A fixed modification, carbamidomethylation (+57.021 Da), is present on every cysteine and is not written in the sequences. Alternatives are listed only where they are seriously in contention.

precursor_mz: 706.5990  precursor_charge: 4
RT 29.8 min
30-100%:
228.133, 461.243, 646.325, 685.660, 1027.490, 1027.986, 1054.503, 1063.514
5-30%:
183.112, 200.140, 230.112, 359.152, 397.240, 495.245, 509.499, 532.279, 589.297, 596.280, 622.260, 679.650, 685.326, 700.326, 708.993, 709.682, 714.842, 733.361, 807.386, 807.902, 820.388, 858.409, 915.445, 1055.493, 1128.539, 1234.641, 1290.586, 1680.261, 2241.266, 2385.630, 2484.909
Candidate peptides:
1) LNLTQEAPQNTSVHHVSFSSGGASAQR, fairly high, 90%
PTMs: none; Molecular formula: C118H187N39O42; Precursor mass error: -1.0 ppm; Species: Caenorhabditis elegans; Order taken from the database: L1-N2, L3-A7, P8-T11, S12-V16, S17-F18, S24-R27
Assigned peaks: y4 461.243; y5 532.279; y6 589.297; y7 646.325; y8 733.361; y9 820.388; y11 1054.503; y16++ 807.386; y20++ 1027.490; y20+++ 685.326; b2 228.133; a2 200.140; internal TQ 230.112; internal TQE 359.152; y20+++ isotope 685.660; y20++ isotope 1027.986

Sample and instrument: The sample was obtained from Caenorhabditis elegans. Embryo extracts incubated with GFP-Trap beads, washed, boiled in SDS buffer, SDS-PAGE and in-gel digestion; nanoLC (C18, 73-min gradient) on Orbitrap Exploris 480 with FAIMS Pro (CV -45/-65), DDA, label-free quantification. The sample: material: embryos; treatment: heat stress (26 °C); extract: GFP-Trap immunoprecipitation. Digestion protease: trypsin. MS instrument: Orbitrap Exploris 480 | fragmentation: HCD.